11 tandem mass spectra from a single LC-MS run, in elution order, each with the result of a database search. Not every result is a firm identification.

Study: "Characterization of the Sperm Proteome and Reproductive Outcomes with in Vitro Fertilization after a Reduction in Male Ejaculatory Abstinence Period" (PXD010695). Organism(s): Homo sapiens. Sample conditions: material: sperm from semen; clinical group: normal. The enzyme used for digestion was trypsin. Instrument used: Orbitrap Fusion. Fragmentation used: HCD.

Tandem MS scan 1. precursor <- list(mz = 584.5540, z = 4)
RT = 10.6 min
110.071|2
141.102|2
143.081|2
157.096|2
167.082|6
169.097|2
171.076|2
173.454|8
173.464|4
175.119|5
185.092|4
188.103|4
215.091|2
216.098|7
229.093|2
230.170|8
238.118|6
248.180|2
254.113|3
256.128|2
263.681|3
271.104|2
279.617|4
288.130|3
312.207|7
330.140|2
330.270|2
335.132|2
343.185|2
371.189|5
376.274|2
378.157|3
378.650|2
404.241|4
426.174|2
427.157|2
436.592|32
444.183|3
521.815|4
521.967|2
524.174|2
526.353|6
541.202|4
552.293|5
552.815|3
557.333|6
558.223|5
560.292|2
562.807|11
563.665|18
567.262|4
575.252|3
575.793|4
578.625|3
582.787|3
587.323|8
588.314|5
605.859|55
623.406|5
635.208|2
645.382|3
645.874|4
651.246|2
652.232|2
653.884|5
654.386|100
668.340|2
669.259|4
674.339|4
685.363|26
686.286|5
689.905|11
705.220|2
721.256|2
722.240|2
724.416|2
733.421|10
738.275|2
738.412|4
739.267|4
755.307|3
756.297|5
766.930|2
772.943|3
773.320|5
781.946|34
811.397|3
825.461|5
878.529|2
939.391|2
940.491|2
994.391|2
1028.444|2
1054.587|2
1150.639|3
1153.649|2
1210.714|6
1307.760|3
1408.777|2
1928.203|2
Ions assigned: 175.119 y_1 +R, 588.314 y_5, 685.363 y_6 +P, 343.185 y_6 2+, 521.815 y_7 2+ +K[TMT6plex], 557.333 y_8 2+ +A, 1210.714 y_9 +P, 605.859 y_9 2+, 404.241 y_9 3+, 1307.760 y_10 +P, 654.386 y_10 2+, 436.592 y_10 3+, 689.905 y_11 2+ +A, 733.421 y_12 2+ +S, 781.946 y_13 2+ +P, 825.461 y_14 2+ +S, 216.098 b_2 +NT, 330.140 b_3 +N, 444.183 b_4 +N, 558.223 b_5 +N, 686.286 b_6 +Q, 773.320 b_7 +S, 1028.444 b_10 +PSA, 668.340 y_6-NH3, 645.382 y_10-H2O 2+, 645.874 y_10-NH3 2+, 724.416 y_12-H2O 2+, 772.943 y_13-H2O 2+, 426.174 b_4-H2O, 427.157 b_4-NH3, 541.202 b_5-NH3, 669.259 b_6-NH3, 755.307 b_7-H2O, 756.297 b_7-NH3, 939.391 b_9-H2O, 188.103 a_2, 141.102 AP-CO internal, 157.096 SP-CO internal, 167.082 SP-H2O internal, 169.097 AP internal, 185.092 SP internal, 229.093 NN internal, 238.118 PSA-H2O internal, 256.128 PSA internal, 526.353 PAK[TMT6plex] internal, 623.406 PPAK[TMT6plex] internal, 230.170 intact tag
What it could be:
1) NTNNNQSPSAPPAK[TMT6plex]PPSTQR | confident, 99%

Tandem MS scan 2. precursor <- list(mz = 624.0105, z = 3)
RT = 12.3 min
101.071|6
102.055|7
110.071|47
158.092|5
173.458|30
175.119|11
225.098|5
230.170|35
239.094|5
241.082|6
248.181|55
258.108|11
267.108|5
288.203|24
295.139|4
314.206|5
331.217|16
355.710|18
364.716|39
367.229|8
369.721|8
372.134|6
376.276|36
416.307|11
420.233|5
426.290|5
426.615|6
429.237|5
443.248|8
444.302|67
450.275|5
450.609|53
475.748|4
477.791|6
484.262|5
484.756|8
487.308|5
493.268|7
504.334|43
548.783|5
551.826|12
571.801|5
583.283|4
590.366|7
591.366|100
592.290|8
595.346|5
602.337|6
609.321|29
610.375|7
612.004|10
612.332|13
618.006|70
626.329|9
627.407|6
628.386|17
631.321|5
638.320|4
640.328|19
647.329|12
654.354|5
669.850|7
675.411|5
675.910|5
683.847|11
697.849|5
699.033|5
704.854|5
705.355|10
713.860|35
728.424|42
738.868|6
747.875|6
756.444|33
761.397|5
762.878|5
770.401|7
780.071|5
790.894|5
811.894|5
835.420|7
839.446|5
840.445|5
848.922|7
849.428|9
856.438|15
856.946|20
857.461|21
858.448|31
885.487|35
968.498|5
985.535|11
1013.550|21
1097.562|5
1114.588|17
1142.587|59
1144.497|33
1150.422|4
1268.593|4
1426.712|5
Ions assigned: 376.276 y_1 +K[TMT6plex], 504.334 y_2 +Q, 591.366 y_3 +S, 728.424 y_4 +H, 364.716 y_4 2+, 857.461 y_5 +E, 429.237 y_5 2+, 985.535 y_6 +Q, 493.268 y_6 2+, 1426.712 y_10, 713.860 y_10 2+, 770.401 y_11 2+ +I, 331.217 b_1 +[TMT6plex]-T, 444.302 b_2 +I, 628.386 b_4 +PS, 756.444 b_5 +Q, 885.487 b_6 +E, 1013.550 b_7 +Q, 1142.587 b_8 +E, 640.328 b_9 2+ +H, 683.847 b_10 2+ +S, 747.875 b_11 2+ +Q, 487.308 y_2-NH3, 355.710 y_4-H2O 2+, 840.445 y_5-NH3, 420.233 y_5-H2O 2+, 968.498 y_6-NH3, 484.262 y_6-H2O 2+, 484.756 y_6-NH3 2+, 548.783 y_7-H2O 2+, 704.854 y_10-H2O 2+, 761.397 y_11-H2O 2+, 426.290 b_2-H2O, 610.375 b_4-H2O, 631.321 b_9-H2O 2+, 738.868 b_11-H2O 2+, 416.307 a_2, 1114.588 a_8, 618.006 precursor-H2O 3+, 225.098 HS internal, 258.108 QE internal, 267.108 EH internal, 101.071 imm. Q, 102.055 imm. E, 110.071 imm. H, 230.170 intact tag
What it could be:
1) [TMT6plex]-TIPSQEQEHSQK[TMT6plex] | confident, 99%

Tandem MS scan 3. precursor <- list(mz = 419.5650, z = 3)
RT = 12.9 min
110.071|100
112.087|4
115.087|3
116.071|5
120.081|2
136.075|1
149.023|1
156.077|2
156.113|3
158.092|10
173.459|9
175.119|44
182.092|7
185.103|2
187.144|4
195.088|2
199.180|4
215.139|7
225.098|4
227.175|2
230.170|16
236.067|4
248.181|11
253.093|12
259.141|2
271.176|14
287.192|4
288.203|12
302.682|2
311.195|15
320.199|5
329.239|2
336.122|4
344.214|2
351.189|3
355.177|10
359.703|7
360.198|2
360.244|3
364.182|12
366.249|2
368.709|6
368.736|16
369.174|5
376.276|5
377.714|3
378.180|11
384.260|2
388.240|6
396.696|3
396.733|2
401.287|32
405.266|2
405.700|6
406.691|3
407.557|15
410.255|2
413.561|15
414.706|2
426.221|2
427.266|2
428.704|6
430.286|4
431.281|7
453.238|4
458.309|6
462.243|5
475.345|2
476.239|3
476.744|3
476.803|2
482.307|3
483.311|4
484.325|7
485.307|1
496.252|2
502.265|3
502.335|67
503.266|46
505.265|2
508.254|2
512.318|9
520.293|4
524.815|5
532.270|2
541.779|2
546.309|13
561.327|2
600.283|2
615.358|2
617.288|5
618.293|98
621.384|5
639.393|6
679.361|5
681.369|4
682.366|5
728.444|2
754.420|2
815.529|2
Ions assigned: 175.119 y_1 +R, 288.203 y_2 +I, 401.287 y_3 +L, 502.335 y_4 +T, 639.393 y_5 +H, 320.199 y_5 2+, 754.420 y_6 +D, 377.714 y_6 2+, 287.192 b_1 +[TMT6plex]-G, 388.240 b_2 +T, 503.266 b_3 +D, 618.293 b_4 +D, 378.180 b_5 2+ +H, 428.704 b_6 2+ +T, 158.092 y_1-NH3, 271.176 y_2-NH3, 384.260 y_3-NH3, 484.325 y_4-H2O, 485.307 y_4-NH3, 621.384 y_5-H2O, 311.195 y_5-H2O 2+, 368.709 y_6-H2O 2+, 426.221 y_7-H2O 2+, 476.744 y_8-H2O 2+, 600.283 b_4-H2O, 369.174 b_5-H2O 2+, 476.239 b_7-H2O 2+, 360.244 a_2, 413.561 precursor-H2O 3+, 187.144 TL-CO internal, 199.180 LI-CO internal, 215.139 TL internal, 225.098 DH-CO internal, 227.175 LI internal, 253.093 DH internal, 110.071 imm. H, 112.087 imm. R-NH3, 230.170 intact tag
What it could be:
1) [TMT6plex]-GTDDHTLIR | confident, 99%

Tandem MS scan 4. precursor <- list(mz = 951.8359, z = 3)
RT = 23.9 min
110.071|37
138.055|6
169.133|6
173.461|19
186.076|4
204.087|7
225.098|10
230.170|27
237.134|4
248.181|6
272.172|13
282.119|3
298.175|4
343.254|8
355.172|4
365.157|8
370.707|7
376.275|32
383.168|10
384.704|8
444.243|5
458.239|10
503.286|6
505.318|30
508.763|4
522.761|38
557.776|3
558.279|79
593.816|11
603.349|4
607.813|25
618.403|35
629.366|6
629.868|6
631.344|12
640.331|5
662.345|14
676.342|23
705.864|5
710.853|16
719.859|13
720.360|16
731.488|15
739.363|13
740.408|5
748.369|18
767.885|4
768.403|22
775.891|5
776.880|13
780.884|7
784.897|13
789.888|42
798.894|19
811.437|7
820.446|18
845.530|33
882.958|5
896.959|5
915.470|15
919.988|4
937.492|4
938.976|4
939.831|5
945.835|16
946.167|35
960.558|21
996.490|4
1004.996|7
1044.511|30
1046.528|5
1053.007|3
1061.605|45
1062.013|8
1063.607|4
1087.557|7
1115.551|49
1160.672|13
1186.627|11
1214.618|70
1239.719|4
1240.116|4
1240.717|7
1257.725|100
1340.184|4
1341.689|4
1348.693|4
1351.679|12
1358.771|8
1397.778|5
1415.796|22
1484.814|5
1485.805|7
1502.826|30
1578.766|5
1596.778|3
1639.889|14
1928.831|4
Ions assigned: 376.275 y_1 +K[TMT6plex], 505.318 y_2 +E, 618.403 y_3 +L, 731.488 y_4 +L, 845.530 y_5 +N, 960.558 y_6 +N[Deamidated], 1061.605 y_7 +T, 1160.672 y_8 +V, 1257.725 y_9 +P, 629.366 y_9 2+, 1358.771 y_10 +T, 1415.796 y_11 +G, 1502.826 y_12 +S, 1639.889 y_13 +H, 820.446 y_13 2+, 343.254 b_1 +[TMT6plex]-L, 503.286 b_2 +C[Carbamidomethyl], 631.344 b_3 +Q, 768.403 b_4 +H, 384.704 b_4 2+, 915.470 b_5 +F, 458.239 b_5 2+, 1044.511 b_6 +E, 522.761 b_6 2+, 1115.551 b_7 +A, 558.279 b_7 2+, 1214.618 b_8 +V, 607.813 b_8 2+, 1351.679 b_9 +H, 676.342 b_9 2+, 719.859 b_10 2+ +S, 748.369 b_11 2+ +G, 1596.778 b_12 +T, 798.894 b_12 2+, 896.959 b_14 2+ +PV, 1004.996 b_16 2+ +TN[Deamidated], 1062.013 b_17 2+ +N, 1239.719 y_9-H2O, 1397.778 y_11-H2O, 1484.814 y_12-H2O, 1485.805 y_12-NH3, 811.437 y_13-H2O 2+, 710.853 b_10-H2O 2+, 739.363 b_11-H2O 2+, 1578.766 b_12-H2O, 789.888 b_12-H2O 2+, 1053.007 b_17-H2O 2+, 603.349 a_3, 740.408 a_4, 1087.557 a_7, 1186.627 a_8, 945.835 precursor-H2O 3+, 946.167 precursor-NH3 3+, 225.098 HS internal, 237.134 VH internal, 282.119 HSG internal, 298.175 TPV internal, 383.168 HSGT internal, 640.331 PVTN[Deamidated]NL internal, 110.071 imm. H, 230.170 intact tag, 629.868 y_9 2+ 13C, 720.360 b_10 2+ 13C
What it could be:
1) [TMT6plex]-LC[Carbamidomethyl]QHFEAVHSGTPVTN[Deamidated]NLLEK[TMT6plex] | confident, 98%

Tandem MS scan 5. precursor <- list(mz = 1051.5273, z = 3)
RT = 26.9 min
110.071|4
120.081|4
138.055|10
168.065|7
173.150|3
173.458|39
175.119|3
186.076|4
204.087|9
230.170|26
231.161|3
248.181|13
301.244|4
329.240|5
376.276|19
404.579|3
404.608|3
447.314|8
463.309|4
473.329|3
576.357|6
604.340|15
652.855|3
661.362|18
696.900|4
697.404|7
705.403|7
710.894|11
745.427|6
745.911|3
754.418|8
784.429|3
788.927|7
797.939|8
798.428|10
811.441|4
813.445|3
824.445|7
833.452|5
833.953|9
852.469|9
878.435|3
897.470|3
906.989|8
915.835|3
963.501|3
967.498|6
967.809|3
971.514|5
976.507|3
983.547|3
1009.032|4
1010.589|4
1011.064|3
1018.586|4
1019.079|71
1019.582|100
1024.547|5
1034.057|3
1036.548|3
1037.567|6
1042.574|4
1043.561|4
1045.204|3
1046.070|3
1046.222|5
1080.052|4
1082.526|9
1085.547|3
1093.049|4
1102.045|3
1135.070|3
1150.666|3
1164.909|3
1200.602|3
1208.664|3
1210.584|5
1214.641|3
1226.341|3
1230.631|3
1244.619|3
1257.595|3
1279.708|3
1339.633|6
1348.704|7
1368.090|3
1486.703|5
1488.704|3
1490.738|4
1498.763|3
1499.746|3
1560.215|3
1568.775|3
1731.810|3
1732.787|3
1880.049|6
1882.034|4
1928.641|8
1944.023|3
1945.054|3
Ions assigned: 376.276 y_1 +K[TMT6plex], 447.314 y_2 +A, 576.357 y_3 +E, 705.403 y_4 +E, 852.469 y_5 +F, 967.498 y_6 +D, 1082.526 y_7 +D, 1210.584 y_8 +Q, 1339.633 y_9 +E, 1486.703 y_10 +F, 1731.810 y_13 +SSA, 604.340 b_6 2+, 661.362 b_7 2+ +N, 710.894 b_8 2+ +V, 754.418 b_9 2+ +S, 797.939 b_10 2+ +S, 833.452 b_11 2+ +A, 906.989 b_12 2+ +F, 971.514 b_13 2+ +E, 1093.049 b_15 2+ +QD, 652.855 b_7-NH3 2+, 745.911 b_9-NH3 2+, 788.927 b_10-H2O 2+, 824.445 b_11-H2O 2+, 1045.204 precursor-H2O 3+, 120.081 imm. F, 230.170 intact tag, 833.953 b_11 2+ 13C
What it could be:
1) [TMT6plex]-QK[TMT6plex]EFTDNVSSAFEQDDFEEAK[TMT6plex] isolated at M+1 | confident, 99%

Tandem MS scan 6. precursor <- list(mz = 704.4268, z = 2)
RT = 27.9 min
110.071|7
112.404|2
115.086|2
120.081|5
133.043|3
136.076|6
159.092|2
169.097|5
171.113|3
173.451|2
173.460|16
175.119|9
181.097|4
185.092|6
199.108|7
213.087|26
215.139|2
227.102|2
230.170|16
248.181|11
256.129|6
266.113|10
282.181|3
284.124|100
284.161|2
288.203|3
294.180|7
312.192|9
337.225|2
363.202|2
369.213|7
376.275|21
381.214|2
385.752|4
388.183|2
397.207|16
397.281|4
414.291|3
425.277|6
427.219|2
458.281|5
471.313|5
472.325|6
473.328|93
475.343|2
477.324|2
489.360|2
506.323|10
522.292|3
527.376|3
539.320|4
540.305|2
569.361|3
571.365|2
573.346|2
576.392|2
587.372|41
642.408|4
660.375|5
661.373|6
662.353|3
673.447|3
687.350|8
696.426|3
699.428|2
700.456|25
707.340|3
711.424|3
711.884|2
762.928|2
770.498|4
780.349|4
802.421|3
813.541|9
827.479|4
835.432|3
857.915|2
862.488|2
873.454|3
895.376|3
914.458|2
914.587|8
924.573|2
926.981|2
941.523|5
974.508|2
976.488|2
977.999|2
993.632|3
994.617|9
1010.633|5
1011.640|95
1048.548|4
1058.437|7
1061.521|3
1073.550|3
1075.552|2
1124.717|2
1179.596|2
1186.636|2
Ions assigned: 376.275 y_1 +K[TMT6plex], 473.328 y_2 +P, 587.372 y_3 +N, 700.456 y_4 +L, 813.541 y_5 +L, 914.587 y_6 +T, 1011.640 y_7 +P, 506.323 y_7 2+, 1124.717 y_8 +L, 213.087 b_2 +DP, 284.124 b_3 +A, 397.207 b_4 +L, 569.361 y_3-H2O, 993.632 y_7-H2O, 994.617 y_7-NH3, 266.113 b_3-H2O, 185.092 a_2, 256.129 a_3, 369.213 a_4, 169.097 PA internal, 171.113 PT-CO internal, 181.097 PT-H2O internal, 199.108 PT internal, 215.139 TL internal, 282.181 PAL internal, 294.180 LPT-H2O internal, 312.192 LPT internal, 425.277 LPTL internal, 539.320 PTLLN internal, 230.170 intact tag
What it could be:
1) DPALPTLLNPK[TMT6plex] | confident, 99%

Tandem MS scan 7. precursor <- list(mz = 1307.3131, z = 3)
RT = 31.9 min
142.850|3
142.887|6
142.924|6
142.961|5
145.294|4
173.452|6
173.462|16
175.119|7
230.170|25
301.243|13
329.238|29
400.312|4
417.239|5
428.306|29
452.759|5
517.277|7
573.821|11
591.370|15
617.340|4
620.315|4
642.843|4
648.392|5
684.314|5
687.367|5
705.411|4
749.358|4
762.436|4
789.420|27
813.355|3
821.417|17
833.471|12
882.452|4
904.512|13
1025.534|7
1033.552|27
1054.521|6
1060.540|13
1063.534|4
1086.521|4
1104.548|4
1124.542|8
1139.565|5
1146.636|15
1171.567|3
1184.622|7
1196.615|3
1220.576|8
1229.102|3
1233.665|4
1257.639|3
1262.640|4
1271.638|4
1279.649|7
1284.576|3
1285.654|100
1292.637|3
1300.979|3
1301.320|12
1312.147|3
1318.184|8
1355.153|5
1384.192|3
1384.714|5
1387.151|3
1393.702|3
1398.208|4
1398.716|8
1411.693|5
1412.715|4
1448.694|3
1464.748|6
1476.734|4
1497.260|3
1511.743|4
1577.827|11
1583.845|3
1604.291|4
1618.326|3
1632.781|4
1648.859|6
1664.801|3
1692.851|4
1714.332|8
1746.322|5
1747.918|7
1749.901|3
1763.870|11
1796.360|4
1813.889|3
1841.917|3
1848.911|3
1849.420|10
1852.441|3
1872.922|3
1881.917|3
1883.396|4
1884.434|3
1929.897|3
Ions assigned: 175.119 y_1 +R, 684.314 y_5, 813.355 y_6 +E, 1124.542 y_9 +PTL, 1284.576 y_10 +C[Carbamidomethyl], 821.417 y_11 2+ +K[TMT6plex], 1086.521 y_16 2+, 1171.567 y_18 2+ +AV, 1387.151 y_22 2+, 1664.801 y_29 2+, 1746.322 y_30 2+ +Y, 329.238 b_1 +[TMT6plex]-V, 428.306 b_2 +V, 591.370 b_3 +Y, 648.392 b_4 +G, 705.411 b_5 +G, 762.436 b_6 +G, 833.471 b_7 +A, 904.512 b_8 +A, 1033.552 b_9 +E, 1146.636 b_10 +I, 1233.665 b_11 +S, 1393.702 b_12 +C[Carbamidomethyl], 1464.748 b_13 +A, 1577.827 b_14 +L, 1648.859 b_15 +A, 1747.918 b_16 +V, 1318.184 b_22 2+, 1398.208 b_23 2+ +C[Carbamidomethyl], 1497.260 b_25 2+ +PT, 1618.326 b_27 2+ +LE, 1763.870 b_29 2+ +QY, 1872.922 b_31 2+ +AM[Oxidation], 620.315 y_5-CH4SO, 749.358 y_6-CH4SO, 1060.540 y_9-CH4SO, 1220.576 y_10-CH4SO, 789.420 y_11-CH4SO 2+, 1692.851 y_12-CH4SO, 1054.521 y_16-CH4SO 2+, 1139.565 y_18-CH4SO 2+, 1714.332 y_30-CH4SO 2+, 301.243 a_1, 400.312 a_2, 1285.654 precursor-CH4SO 3+, 1300.979 precursor-H2O 3+, 1301.320 precursor-NH3 3+, 230.170 intact tag, 1398.716 b_23 2+ 13C
What it could be:
1) [TMT6plex]-VVYGGGAAEISC[Carbamidomethyl]ALAVSQEADK[TMT6plex]C[Carbamidomethyl]PTLEQYAM[Oxidation]R isolated at M+1 | confident, 99%

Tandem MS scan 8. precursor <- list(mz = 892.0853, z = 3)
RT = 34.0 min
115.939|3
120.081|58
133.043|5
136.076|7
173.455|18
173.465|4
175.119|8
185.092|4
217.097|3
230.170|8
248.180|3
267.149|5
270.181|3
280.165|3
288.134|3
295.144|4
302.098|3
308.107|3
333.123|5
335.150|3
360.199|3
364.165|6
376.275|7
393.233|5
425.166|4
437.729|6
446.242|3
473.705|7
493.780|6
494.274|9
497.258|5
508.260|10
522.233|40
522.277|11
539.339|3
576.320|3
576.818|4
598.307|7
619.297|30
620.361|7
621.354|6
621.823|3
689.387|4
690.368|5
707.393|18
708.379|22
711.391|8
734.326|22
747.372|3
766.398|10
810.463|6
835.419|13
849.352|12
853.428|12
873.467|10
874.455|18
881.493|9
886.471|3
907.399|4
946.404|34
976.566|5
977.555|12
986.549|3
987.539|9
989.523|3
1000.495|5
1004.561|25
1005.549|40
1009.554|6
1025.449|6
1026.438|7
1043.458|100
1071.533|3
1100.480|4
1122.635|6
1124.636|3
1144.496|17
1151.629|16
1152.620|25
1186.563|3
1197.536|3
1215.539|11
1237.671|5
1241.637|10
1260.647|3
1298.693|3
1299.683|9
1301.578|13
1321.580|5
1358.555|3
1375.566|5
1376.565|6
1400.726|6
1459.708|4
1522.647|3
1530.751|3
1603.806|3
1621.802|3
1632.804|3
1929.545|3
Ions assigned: 175.119 y_1 +R, 335.150 y_2 +C[Carbamidomethyl], 619.297 y_5 +GNL, 734.326 y_6 +D, 849.352 y_7 +D, 946.404 y_8 +P, 473.705 y_8 2+, 1043.458 y_9 +P, 522.233 y_9 2+, 1144.496 y_10 +T, 1215.539 y_11 +A, 1375.566 y_12 +C[Carbamidomethyl], 1522.647 y_13 +F, 393.233 b_1 +[TMT6plex]-Y, 508.260 b_2 +N[Deamidated], 708.379 b_4 +LS, 1005.549 b_7 +PSI, 1152.620 b_8 +F, 1299.683 b_9 +F, 1459.708 b_10 +C[Carbamidomethyl], 1530.751 b_11 +A, 1025.449 y_9-H2O, 1026.438 y_9-NH3, 1197.536 y_11-H2O, 1358.555 y_12-NH3, 690.368 b_4-H2O, 874.455 b_6-H2O, 987.539 b_7-H2O, 977.555 a_7, 185.092 SP internal, 267.149 FF-CO internal, 295.144 FF internal, 308.107 FC[Carbamidomethyl] internal, 333.123 C[Carbamidomethyl]AT internal, 425.166 PPDD internal, 120.081 imm. F, 133.043 imm. C(cam), 136.076 imm. Y, 230.170 intact tag, 1376.565 y_12 13C
What it could be:
1) [TMT6plex]-YN[Deamidated]LSPSIFFC[Carbamidomethyl]ATPPDDGNLC[Carbamidomethyl]R | unlikely, 35%
2) [TMT6plex]-YNLSPSIFFC[Carbamidomethyl]ATPPDDGNLC[Carbamidomethyl]R isolated at M+1 | unlikely, 5%
3) none of these | possible, 60%
The extra dalton could be deamidation or an isotope peak.

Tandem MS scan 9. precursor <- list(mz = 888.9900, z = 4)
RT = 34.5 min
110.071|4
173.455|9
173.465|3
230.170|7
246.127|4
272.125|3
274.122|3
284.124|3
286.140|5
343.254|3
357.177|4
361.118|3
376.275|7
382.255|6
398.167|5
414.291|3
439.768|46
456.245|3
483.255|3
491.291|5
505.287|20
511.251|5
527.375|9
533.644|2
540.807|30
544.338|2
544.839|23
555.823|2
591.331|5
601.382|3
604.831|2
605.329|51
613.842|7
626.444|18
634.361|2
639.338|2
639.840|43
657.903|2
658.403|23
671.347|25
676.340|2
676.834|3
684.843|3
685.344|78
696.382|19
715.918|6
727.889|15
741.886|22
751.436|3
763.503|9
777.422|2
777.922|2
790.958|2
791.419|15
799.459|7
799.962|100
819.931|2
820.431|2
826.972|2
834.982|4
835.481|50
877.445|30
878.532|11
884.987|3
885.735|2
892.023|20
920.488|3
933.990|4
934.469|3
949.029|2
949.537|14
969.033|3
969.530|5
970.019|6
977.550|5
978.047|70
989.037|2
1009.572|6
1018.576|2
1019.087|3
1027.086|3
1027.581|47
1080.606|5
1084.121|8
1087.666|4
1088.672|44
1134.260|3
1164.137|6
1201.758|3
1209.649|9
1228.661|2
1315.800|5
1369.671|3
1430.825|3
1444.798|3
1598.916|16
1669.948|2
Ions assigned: 376.275 y_1 +K[TMT6plex], 634.361 y_3 +EE, 1088.672 y_5 +PK[TMT6plex], 544.839 y_5 2+, 1201.758 y_6 +I, 601.382 y_6 2+, 1315.800 y_7 +N, 658.403 y_7 2+, 1430.825 y_8 +D, 715.918 y_8 2+, 751.436 y_9 2+ +A, 343.254 b_1 +[TMT6plex]-L, 414.291 b_2 +A, 527.375 b_3 +L, 626.444 b_4 +V, 763.503 b_5 +H, 382.255 b_5 2+, 878.532 b_6 +D, 439.768 b_6 2+, 1009.572 b_7 +M, 505.287 b_7 2+, 1080.606 b_8 +A, 540.807 b_8 2+, 1209.649 b_9 +E, 605.329 b_9 2+, 1369.671 b_10 +C[Carbamidomethyl], 685.344 b_10 2+, 741.886 b_11 2+ +I, 791.419 b_12 2+ +V, 819.931 b_13 2+ +G, 877.445 b_14 2+ +D, 933.990 b_15 2+ +I, 676.340 b_10-H2O 2+, 246.127 C[Carbamidomethyl]I-CO internal, 272.125 VGD internal, 274.122 C[Carbamidomethyl]I internal, 286.140 GDI internal, 357.177 GDIA internal, 361.118 AEC[Carbamidomethyl] internal, 110.071 imm. H, 230.170 intact tag, 820.431 b_13 2+ 13C
What it could be:
1) [TMT6plex]-LALVHDMAEC[Carbamidomethyl]IVGDIAP[Oxidation]ADNIPK[TMT6plex]EEK[TMT6plex] isolated at M+1 | probable, 90%

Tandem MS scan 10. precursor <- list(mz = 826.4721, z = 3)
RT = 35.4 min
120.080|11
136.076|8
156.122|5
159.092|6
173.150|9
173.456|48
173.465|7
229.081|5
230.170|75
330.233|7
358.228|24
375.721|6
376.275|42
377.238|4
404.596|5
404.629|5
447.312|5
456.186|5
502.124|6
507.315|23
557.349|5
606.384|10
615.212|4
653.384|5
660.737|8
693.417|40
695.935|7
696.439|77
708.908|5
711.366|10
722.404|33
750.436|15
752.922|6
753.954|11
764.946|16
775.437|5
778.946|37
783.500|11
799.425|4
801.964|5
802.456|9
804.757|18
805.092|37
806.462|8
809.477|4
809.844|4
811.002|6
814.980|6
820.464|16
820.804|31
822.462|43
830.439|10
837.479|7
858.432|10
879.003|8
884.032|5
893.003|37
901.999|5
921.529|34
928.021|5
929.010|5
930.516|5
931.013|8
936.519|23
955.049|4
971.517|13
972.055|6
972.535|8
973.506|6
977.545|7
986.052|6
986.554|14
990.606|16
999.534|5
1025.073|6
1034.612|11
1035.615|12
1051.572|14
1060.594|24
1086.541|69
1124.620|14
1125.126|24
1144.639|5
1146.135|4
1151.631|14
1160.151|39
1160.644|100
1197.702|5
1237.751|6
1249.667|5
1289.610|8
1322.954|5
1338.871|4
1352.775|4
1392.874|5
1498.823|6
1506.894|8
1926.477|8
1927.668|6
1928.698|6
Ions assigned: 376.275 y_1 +K[TMT6plex], 507.315 y_2 +M, 606.384 y_3 +V, 693.417 y_4 +S, 822.462 y_5 +E, 921.529 y_6 +V, 1034.612 y_7 +L, 696.439 y_8 2+ +K[TMT6plex], 1506.894 y_9 +D, 753.954 y_9 2+, 884.032 y_11 2+ +FI, 1025.073 y_14 2+ +N[Ammonia-loss]GQ, 1060.594 y_15 2+ +A, 358.228 b_1 +[TMT6plex]-Q, 711.366 b_5, 858.432 b_6 +F, 971.517 b_7 +I, 1086.541 b_8 +D, 722.404 b_9 2+ +K[TMT6plex], 778.946 b_10 2+ +L, 893.003 b_12 2+ +VE, 936.519 b_13 2+ +S, 986.052 b_14 2+ +V, 1051.572 b_15 2+ +M, 977.545 b_14-NH3 2+, 330.233 a_1, 830.439 a_6, 820.464 precursor-H2O 3+, 820.804 precursor-NH3 3+, 120.080 imm. F, 230.170 intact tag, 986.554 b_14 2+ 13C, 1035.615 y_7 13C
What it could be:
1) [TMT6plex]-QAN[Ammonia-loss]GQFIDK[TMT6plex]LVESVMK[TMT6plex] | likely, 65%
2) [TMT6plex]-QANGQ[Ammonia-loss]FIDK[TMT6plex]LVESVMK[TMT6plex] | unlikely, 5%
3) none of these | unlikely, 30%
The doubt is over which residue is modified.

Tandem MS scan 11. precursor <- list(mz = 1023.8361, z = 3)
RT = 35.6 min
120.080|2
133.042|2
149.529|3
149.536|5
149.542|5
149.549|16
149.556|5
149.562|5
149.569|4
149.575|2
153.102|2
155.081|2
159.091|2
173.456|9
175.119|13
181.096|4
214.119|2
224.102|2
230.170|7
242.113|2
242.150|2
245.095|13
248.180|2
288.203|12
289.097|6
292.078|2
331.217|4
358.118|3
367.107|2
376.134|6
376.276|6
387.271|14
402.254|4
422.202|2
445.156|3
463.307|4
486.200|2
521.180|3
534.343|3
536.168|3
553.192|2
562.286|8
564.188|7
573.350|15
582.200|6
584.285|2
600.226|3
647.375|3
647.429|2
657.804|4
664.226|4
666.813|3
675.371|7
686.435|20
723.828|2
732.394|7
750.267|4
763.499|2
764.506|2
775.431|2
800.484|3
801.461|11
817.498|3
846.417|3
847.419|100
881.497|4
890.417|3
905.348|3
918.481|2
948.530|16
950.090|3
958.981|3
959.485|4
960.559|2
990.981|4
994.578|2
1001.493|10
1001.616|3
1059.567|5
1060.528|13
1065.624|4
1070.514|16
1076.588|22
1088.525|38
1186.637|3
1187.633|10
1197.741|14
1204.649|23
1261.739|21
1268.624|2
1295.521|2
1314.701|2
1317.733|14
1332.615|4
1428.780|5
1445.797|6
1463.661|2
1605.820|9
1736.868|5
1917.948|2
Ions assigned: 175.119 y_1 +R, 288.203 y_2 +L, 387.271 y_3 +V, 573.350 y_4 +W, 686.435 y_5 +L, 801.461 y_6 +D, 948.530 y_7 +F, 1076.588 y_8 +Q, 1204.649 y_9 +Q, 1317.733 y_10 +L, 1445.797 y_11 +Q, 1605.820 y_12 +C[Carbamidomethyl], 1736.868 y_13 +M, 990.981 y_15 2+ +PM[Oxidation], 331.217 b_1 +[TMT6plex]-T, 402.254 b_2 +A, 562.286 b_3 +C[Carbamidomethyl], 675.371 b_4 +L, 732.394 b_5 +G, 847.419 b_6 +D, 1001.493 b_8 +PG, 1088.525 b_9 +S, 1332.615 b_11 +PM[Oxidation], 1463.661 b_12 +M, 1059.567 y_8-NH3, 1186.637 y_9-H2O, 958.981 y_15-CH4SO 2+, 1070.514 b_9-H2O, 647.375 a_4, 1060.528 a_9, 155.081 PG internal, 224.102 PGS-H2O internal, 242.113 PGS internal, 242.150 QL internal, 245.095 PM[Oxidation] internal, 289.097 C[Carbamidomethyl]Q internal, 292.078 MC[Carbamidomethyl] internal, 376.134 PM[Oxidation]M internal, 486.200 PGSPM[Oxidation] internal, 536.168 PM[Oxidation]MC[Carbamidomethyl] internal, 664.226 PM[Oxidation]MC[Carbamidomethyl]Q internal, 120.080 imm. F, 133.042 imm. C(cam), 159.091 imm. W, 230.170 intact tag, 959.485 y_15-CH4SO 2+ 13C, 1187.633 y_9-H2O 13C
What it could be:
1) [TMT6plex]-TAC[Carbamidomethyl]LGDPGSPM[Oxidation]MC[Carbamidomethyl]QLQQFDLWVLR isolated at M+1 | probable, 85%
2) none of these | unlikely, 15%